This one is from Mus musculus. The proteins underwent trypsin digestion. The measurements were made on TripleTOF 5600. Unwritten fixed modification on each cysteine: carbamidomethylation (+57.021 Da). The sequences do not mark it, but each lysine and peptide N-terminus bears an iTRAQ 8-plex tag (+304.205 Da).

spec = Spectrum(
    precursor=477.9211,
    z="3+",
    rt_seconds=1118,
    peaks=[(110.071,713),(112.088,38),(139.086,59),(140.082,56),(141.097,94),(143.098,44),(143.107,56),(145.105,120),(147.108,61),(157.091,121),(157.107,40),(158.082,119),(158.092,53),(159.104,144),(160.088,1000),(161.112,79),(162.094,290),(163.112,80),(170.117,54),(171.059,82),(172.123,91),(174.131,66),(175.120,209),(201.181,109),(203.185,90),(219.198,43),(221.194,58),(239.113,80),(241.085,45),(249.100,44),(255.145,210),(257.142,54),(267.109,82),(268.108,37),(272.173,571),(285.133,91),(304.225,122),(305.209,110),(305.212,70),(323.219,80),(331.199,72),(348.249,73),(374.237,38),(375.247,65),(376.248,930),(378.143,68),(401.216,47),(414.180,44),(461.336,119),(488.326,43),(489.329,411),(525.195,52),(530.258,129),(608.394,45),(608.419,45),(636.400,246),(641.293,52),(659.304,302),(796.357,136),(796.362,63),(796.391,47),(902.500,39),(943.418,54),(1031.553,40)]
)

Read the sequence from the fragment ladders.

The precursor at m/z 477.9211, charge 3+, has a neutral mass of 1430.741 Da.

y ladder (C-terminus first), start = water + proton (19.018):
y1 175.120: +156.102 = R
y2 272.173: +97.053 = P
y3 401.216: +129.043 = E
y4 530.258: +129.042 = E
y5 659.304: +129.046 = E
y6 796.357: +137.053 = H
y7 943.418: +147.061 = F
Going from the last y ion to the whole peptide (MH+): 488.33 = a gap consistent with A + L/I, after taking off the terminal +304.21

b series, read from the N-terminus, starting from a proton (1.007):
b1 376.248: +375.241 = A with the terminal +304.21
b2 489.329: +113.081 = L/I
b3 636.400: +147.071 = F
b5 902.500: +266.100 = a gap consistent with E + H
b6 1031.553: +129.053 = E
The last b ion falls 382.19 short of MH+ minus water, which corresponds to residues left unassigned

The sequence assigned to this spectrum is AIFHEEEPR, and its computed mass is 1430.746 Da. The steps do not tell L from I, so the letters chosen there are not shown by the ladders.

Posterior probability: 99%
Annotated peaks:
376.248,b1
110.071,Imm-H
272.173,y2
489.329,b2
659.304,y5
636.400,b3
255.145,y2-NH3
175.120,y1
796.357,y6
530.258,y4
461.336,a2
285.133,internal FH
267.109,internal HE
239.113,internal HE-CO
348.249,a1
305.212,intact tag
943.418,y7
158.092,y1-NH3
641.293,y5-H2O
525.195,internal HEEE
401.216,y3
608.419,a3
249.100,internal HE-H2O
414.180,internal FHE
157.107,y1-H2O
1031.553,b6
902.500,b5
112.088,Imm-R-NH3